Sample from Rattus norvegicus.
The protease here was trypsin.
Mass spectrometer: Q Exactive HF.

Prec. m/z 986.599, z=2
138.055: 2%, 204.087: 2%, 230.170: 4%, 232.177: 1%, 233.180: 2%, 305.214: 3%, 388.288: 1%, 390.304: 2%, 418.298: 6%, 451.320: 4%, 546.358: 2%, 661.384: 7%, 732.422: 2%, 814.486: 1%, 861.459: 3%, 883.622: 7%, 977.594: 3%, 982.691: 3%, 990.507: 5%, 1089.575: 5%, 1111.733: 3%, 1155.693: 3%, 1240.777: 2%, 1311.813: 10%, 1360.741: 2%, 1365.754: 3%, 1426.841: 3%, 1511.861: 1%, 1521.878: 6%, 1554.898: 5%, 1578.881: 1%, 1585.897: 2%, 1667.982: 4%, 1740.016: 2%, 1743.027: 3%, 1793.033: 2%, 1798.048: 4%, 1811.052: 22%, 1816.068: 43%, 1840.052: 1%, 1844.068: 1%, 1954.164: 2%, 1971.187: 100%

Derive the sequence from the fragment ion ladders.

Precursor m/z 986.599, charge 2+, neutral mass 1971.183 Da.

y series, reading in from the C-terminus, initial value water plus a proton (19.018):
y1 451.320: +432.302 = K(+304.21)
y2 883.622: +432.302 = K(+304.21)
y3 982.691: +99.069 = V
y4 1111.733: +129.042 = E
y5 1240.777: +129.044 = E
y6 1311.813: +71.036 = A
y7 1426.841: +115.028 = D
y8 1554.898: +128.057 = Q
Step from the final y ion to the whole peptide (MH+): 417.29 = L/I with the terminal +304.21

b series, N-terminal end first, starting from the mass of a proton (1.007):
b1 418.298: +417.291 = L/I with the terminal +304.21
b2 546.358: +128.060 = Q
b3 661.384: +115.026 = D
b4 732.422: +71.038 = A
b5 861.459: +129.037 = E
b6 990.507: +129.048 = E
b7 1089.575: +99.068 = V
b8 1521.878: +432.303 = K(+304.21)
End of the b ladder to MH+ - H2O: 432.30 = K(+304.21)

The matching peptide is [+304.2071]-LQDAEEVK[+304.2071]K[+304.2071]; 1971.182 Da is its calculated mass. These steps cannot tell L from I.

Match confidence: firm
Peak assignments: 305.214 = tag ion, 390.304 = a1, 418.298 = b1, 451.320 = y1, 546.358 = b2, 661.384 = b3, 732.422 = b4, 861.459 = b5, 883.622 = y2, 977.594 = parent-H2O²⁺, 982.691 = y3, 990.507 = b6, 1089.575 = b7, 1111.733 = y4, 1240.777 = y5, 1311.813 = y6, 1426.841 = y7, 1521.878 = b8, 1554.898 = y8